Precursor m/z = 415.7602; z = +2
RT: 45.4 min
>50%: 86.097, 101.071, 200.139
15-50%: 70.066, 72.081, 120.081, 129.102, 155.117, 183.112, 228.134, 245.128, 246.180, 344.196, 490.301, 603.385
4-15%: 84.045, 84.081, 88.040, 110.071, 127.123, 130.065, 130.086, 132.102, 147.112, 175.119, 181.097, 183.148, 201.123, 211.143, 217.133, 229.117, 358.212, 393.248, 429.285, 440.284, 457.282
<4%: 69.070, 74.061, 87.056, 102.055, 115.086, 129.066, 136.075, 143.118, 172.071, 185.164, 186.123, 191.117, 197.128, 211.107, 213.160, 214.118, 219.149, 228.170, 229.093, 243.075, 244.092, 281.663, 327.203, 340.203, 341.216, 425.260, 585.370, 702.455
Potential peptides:
1) (cam)-AVIPFVK [good, 85%]
2) other [speculative, 15%]
PTMs: carbamidomethylation on the N-terminus
Explained intensity: 77%
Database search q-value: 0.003
Protein: Uncharacterized protein (PTTT1_LOCUS14919, A0A8J9T9T7)
Location: 56-62
Species: Phaeodactylum tricornutum
Stretches of unproven order: none
Matched peaks: 70.066 immonium P, 72.081 immonium V, 84.081 immonium K-NH3, 86.097 immonium L/I, 101.071 a1, 120.081 immonium F, 129.066 b1, 129.102 y1-H2O, 130.086 y1-NH3, 147.112 y1, 183.148 internal-IP-CO, 185.164 internal-VI-CO, 200.139 a2, 211.143 internal-IP, 213.160 internal-VI, 217.133 internal-PF-CO, 228.134 b2, 228.170 y2-H2O, 245.128 internal-PF, 246.180 y2, 341.216 b3, 344.196 internal-PFV, 358.212 internal-IPF, 393.248 y3, 457.282 internal-VIPF, 490.301 y4, 603.385 y5, 702.455 y6

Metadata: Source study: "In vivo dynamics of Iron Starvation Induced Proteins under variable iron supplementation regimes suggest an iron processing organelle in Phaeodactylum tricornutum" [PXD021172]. In terms of species, the sample is from Phaeodactylum tricornutum. The sample: material: cells. enzyme=trypsin. Instrument for these spectra: Q Exactive Plus.